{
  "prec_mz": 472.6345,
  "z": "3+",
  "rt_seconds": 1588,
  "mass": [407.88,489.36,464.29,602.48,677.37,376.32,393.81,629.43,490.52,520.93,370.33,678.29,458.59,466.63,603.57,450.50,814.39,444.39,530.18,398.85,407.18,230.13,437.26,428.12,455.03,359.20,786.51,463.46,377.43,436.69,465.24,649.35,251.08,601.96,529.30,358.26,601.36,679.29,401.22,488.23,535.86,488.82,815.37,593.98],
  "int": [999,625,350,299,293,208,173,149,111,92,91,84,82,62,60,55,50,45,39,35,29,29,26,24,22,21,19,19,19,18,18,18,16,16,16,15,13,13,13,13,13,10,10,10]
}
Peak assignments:
359.20,y(1)-17
370.33,y(4)^2
376.32,y(1)
377.43,y(1) M+1
398.85,b(6)-18^2
407.88,b(6)^2
464.29,b(7)^2
466.63,prec-18^3
489.36,y(2)
490.52,y(2) M+1
520.93,b(8)^2
530.18,b(4)
602.48,y(3)
603.57,y(3) M+1
677.37,b(5)
678.29,b(5) M+1
814.39,b(6)
815.37,b(6) M+1
Ranked matches:
  [TMT6plex]-SGVGFHILK[TMT6plex], 0.99
Elemental formula: C61[13C]8H112N14[15N]2O15 | Precursor error: +8.1 ppm | Explained intensity: 80% | Cleavages seen: 5 of 8 | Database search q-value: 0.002 | Taxon: Escherichia coli | Order not fixed by the main ion series: S1-G4

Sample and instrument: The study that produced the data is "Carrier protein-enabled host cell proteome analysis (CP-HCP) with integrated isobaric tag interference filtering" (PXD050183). The sample originates from Escherichia coli. Peptides were produced with trypsin as the protease. Recorded with CID fragmentation (instrument: Orbitrap Fusion). Fragment m/z values are accurate only to about 0.5.